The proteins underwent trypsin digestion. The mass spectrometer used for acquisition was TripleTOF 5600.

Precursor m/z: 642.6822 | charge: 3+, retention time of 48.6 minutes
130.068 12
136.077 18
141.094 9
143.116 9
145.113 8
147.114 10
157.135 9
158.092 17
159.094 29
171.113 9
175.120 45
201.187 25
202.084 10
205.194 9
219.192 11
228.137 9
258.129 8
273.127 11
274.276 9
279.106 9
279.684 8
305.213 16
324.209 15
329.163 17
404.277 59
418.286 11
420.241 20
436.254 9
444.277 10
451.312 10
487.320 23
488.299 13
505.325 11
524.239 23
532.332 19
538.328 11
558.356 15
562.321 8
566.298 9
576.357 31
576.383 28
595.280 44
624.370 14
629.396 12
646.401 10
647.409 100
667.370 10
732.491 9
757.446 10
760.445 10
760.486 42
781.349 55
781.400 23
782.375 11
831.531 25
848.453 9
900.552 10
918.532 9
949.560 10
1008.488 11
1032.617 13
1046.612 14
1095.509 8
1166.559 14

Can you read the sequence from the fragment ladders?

With a charge of 3+, the precursor at m/z 642.6822 amounts to 1925.025 Da as a neutral molecule.

y series | from C-terminus | start H2O + H+ (19.018):
y1 175.120: +156.102 = R
y ion 524.239: +349.119 = an unresolved gap
y ion 595.280: +71.041 = A
y ion 781.349: +186.069 = W
y ion 1008.488: +227.139 = a gap, perhaps A + R, or L/I + N, or Q + V
y ion 1095.509: +87.021 = S
y ion 1166.559: +71.050 = A
Delta mass, final y ion to intact peptide (MH+): 759.47 = an unresolved gap

Start at 1.007 (a proton) and follow the b series from the N-terminus:
b1 404.277: +403.270 = V with the terminal +304.21
b2 505.325: +101.048 = T
b3 576.357: +71.032 = A
b4 647.409: +71.052 = A
b5 760.486: +113.077 = L/I
b6 831.531: +71.045 = A
b8 1032.617: +201.086 = a gap, perhaps N + S

Across the two ladders, b 1032.617 to the complement of y 1008.488: 114.07 = N
Across the two ladders, b 1032.617 to the complement of y 781.349: 113.07 = L/I

Putting the steps together: (itraq8)-VTAALASNLWA<349.119>R. This is not a full sequence. I and L are not distinguished.

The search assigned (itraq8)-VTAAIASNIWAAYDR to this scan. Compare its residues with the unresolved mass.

349.119 = AYD (calculated 349.127)
Whole peptide: calculated 1925.031 Da, measured 1925.025.

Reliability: secure
Ions assigned:
y(1): 175.120
y(4): 524.239
y(5): 595.280
y(6): 781.349
y(8): 1008.488
y(9): 1095.509
y(10): 1166.559
b(1): 404.277
b(2): 505.325
b(3): 576.357
b(4): 647.409
b(5): 760.486
b(6): 831.531
b(8): 1032.617
y(1)-NH3: 158.092
b(2)-H2O: 487.320
b(3)-H2O: 558.356
b(4)-H2O: 629.396
b(7)-H2O: 900.552
a(5): 732.491
int SN: 202.084
immonium Y: 136.077
immonium W: 159.094
tag ion: 305.213